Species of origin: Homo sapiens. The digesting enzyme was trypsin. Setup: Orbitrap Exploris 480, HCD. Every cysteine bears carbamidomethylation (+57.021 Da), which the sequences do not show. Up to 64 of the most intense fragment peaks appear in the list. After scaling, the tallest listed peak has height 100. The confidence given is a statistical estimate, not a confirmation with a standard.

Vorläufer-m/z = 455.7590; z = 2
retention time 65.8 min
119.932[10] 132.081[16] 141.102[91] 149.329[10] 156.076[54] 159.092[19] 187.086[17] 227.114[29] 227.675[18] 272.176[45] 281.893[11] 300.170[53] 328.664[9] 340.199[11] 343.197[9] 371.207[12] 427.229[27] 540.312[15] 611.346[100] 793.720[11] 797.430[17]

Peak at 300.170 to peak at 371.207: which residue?
The residue matching the gap of 71.037 is alanine (A), residue mass 71.037.

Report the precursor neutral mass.
Taking the proton mass 1.00728 off the m/z and then multiplying by 2 gives 909.503 Da.

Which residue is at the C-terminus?
Residue: histidine (H).

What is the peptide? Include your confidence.
LWALSLAH (0.99)

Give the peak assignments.
156.08,y1
227.11,y2
340.20,y3
427.23,y4
540.31,y5
611.35,y6
797.43,y7
300.17,b2
371.21,b3
272.18,a2
159.09,imm(W)

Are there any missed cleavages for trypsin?
No.

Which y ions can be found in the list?
y1, y2, y3, y4, y5, y6 and y7.

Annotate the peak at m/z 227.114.
The m/z 227.114 peak is y2, meaning the last 2 residues (AH), charge 1+.

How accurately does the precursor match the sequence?
Since the calculated m/z is 455.7609, the error works out to -4.2 ppm.